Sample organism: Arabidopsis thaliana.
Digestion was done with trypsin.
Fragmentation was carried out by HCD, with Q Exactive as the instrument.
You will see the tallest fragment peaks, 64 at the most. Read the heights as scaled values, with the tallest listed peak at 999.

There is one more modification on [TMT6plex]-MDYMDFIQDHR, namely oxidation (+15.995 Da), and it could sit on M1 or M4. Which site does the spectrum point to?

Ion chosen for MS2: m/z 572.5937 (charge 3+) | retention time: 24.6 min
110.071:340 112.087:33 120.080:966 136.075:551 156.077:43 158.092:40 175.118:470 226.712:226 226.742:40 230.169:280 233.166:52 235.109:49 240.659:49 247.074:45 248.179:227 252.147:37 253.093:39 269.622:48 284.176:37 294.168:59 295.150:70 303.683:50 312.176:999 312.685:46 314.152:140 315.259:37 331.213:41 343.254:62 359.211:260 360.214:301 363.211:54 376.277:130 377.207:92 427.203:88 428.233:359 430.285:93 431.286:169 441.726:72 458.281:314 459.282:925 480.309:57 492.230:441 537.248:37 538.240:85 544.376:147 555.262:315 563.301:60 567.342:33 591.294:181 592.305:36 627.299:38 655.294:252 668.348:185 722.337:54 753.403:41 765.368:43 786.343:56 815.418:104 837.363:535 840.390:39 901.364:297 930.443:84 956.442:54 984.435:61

What is seen for b1 at 377.207, b2 at 492.230 and b3 at 655.294 fits M1 and does not fit M4. The peptide is [TMT6plex]-M[Oxidation]DYMDFIQDHR, with the modification on M1.

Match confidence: high, 99%
Explained peaks: {"110.071": "imm(H)", "112.087": "imm(R-NH3)", "120.080": "imm(F)", "136.075": "imm(Y)", "158.092": "y1-NH3", "175.118": "y1", "230.169": "cleaved tag", "247.074": "internal MD", "253.093": "internal DH", "269.622": "y4-NH3^2", "294.168": "y2-H2O", "295.150": "y2-NH3", "312.176": "y2", "377.207": "b1", "427.203": "y3", "428.233": "b2-CH4SO", "492.230": "b2", "537.248": "y4-H2O", "538.240": "y4-NH3", "555.262": "y4", "591.294": "b3-CH4SO", "592.305": "b3-CH4SO+i", "627.299": "a3", "655.294": "b3", "668.348": "y5", "722.337": "b4-CH4SO", "786.343": "b4", "815.418": "y6", "837.363": "b5-CH4SO", "901.364": "b5", "930.443": "y7", "984.435": "b6-CH4SO"}